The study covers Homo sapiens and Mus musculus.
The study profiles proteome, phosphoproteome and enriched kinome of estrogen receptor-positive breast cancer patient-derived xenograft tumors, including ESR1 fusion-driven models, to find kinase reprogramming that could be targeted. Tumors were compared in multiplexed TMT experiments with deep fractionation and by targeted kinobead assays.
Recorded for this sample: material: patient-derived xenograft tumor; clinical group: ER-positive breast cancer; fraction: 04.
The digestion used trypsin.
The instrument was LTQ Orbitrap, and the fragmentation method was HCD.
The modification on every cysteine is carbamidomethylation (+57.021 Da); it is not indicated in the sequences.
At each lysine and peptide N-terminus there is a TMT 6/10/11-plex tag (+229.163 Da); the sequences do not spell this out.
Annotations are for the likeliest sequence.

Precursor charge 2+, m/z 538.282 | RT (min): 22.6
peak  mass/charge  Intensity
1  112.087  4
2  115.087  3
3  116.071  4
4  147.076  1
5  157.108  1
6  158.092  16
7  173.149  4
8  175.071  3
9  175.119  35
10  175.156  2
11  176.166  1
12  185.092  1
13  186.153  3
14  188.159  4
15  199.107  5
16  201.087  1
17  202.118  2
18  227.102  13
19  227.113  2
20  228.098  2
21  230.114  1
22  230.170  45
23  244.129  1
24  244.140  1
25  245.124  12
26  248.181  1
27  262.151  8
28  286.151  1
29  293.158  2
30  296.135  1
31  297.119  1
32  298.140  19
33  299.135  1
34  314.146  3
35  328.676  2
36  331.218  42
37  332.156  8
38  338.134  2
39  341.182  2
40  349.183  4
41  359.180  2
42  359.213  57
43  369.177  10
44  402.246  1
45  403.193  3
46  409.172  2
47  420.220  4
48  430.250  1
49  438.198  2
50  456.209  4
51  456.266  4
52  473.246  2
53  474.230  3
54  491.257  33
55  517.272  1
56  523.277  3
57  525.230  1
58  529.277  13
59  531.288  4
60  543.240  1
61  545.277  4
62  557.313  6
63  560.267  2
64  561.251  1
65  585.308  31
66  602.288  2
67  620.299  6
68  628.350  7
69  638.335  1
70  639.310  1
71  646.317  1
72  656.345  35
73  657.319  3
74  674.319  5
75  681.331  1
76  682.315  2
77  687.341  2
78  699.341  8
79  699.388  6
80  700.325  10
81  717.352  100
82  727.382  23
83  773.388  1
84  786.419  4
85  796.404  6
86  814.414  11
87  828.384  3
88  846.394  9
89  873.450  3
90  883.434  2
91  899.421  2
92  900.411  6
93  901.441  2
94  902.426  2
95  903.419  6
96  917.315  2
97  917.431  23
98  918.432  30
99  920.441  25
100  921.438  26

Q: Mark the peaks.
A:
- imm. R-NH3, 112.09
- int. SS-CO, 147.08
- y1-H2O, 157.11
- y1-NH3, 158.09
- int. SS, 175.07
- y1, 175.12
- int. PE-CO, 199.11
- int. EA, 201.09
- int. PE, 227.10
- int. AAS, 230.11
- tag ion, 230.17
- y2-H2O, 244.14
- y2-NH3, 245.12
- y2, 262.15
- int. PEA, 298.14
- a1, 331.22
- y3-NH3, 332.16
- y3, 349.18
- y7²⁺, 359.18
- b1, 359.21
- int. PEAA, 369.18
- y4-NH3, 403.19
- y4, 420.22
- int. PEAAS, 456.21
- b2, 456.27
- y5-H2O, 473.25
- y5-NH3, 474.23
- y5, 491.26
- precursor-H2O²⁺, 529.28
- int. PEAASS, 543.24
- a3, 557.31
- b3, 585.31
- y6-H2O, 602.29
- y6, 620.30
- a4, 628.35
- b4-H2O, 638.34
- b4, 656.35
- y7-H2O, 699.34
- a5, 699.39
- y7-NH3, 700.33
- y7, 717.35
- b5, 727.38
- a6, 786.42
- b6-H2O, 796.40
- b6, 814.41
- a7, 873.45
- b7-H2O, 883.43
- b7, 901.44

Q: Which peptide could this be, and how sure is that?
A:
1) EPEAASSR (confidence 99%)

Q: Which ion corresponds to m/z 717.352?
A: mz=717.352; ion=y7; description=the last 7 residues (PEAASSR), charge 1+

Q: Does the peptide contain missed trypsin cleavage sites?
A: Missed cleavages: none.

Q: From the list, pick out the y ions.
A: y1, y2, y3, y4, y5, y6 and y7.